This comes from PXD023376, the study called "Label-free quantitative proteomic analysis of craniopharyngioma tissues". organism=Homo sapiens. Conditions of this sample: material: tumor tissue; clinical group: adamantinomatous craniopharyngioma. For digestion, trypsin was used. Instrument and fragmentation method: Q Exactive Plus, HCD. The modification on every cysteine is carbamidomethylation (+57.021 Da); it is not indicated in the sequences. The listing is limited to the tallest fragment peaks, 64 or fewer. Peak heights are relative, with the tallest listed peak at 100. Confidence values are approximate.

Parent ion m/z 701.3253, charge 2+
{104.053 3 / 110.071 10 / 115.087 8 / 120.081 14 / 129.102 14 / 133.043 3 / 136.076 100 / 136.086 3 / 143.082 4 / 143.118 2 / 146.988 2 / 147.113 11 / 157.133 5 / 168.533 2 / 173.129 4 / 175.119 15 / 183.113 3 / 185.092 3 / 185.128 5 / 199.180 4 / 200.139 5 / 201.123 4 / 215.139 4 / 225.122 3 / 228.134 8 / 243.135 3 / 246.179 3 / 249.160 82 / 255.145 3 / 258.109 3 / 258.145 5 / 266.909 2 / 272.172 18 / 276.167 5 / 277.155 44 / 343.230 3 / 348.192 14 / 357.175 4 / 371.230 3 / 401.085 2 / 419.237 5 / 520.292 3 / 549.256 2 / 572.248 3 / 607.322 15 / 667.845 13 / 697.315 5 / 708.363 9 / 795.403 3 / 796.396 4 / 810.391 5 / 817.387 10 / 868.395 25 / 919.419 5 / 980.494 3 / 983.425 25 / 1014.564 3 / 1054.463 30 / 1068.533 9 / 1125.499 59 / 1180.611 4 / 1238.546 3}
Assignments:
175.12,y1
272.17,y2
520.29,y4
607.32,y5
708.36,y6
868.40,y7
1054.46,y9
1125.50,y10
277.16,b2
348.19,b3
419.24,b4
983.43,b9
255.15,y2-NH3
249.16,a2
115.09,AA-CO internal
143.08,AA internal
157.13,LA-CO internal
185.13,LA internal
258.11,AAD internal
120.08,imm. F
133.04,imm. C(cam)
136.08,imm. Y
ID: YLAADCTSTFPR
Probability correct: 0.99
PTMs: only the fixed ones | Molecular formula: C61H92N16O20S | Calculated mass: 1400.6395 Da | Error: -2.4 ppm | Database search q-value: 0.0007 | Source protein: Laminin subunit beta-3 (LAMB3, Q13751) | Residues: 148-159 | Organism: Homo sapiens | Observed mass: 1400.636 Da | Order not shown by the fragments: Y1-L2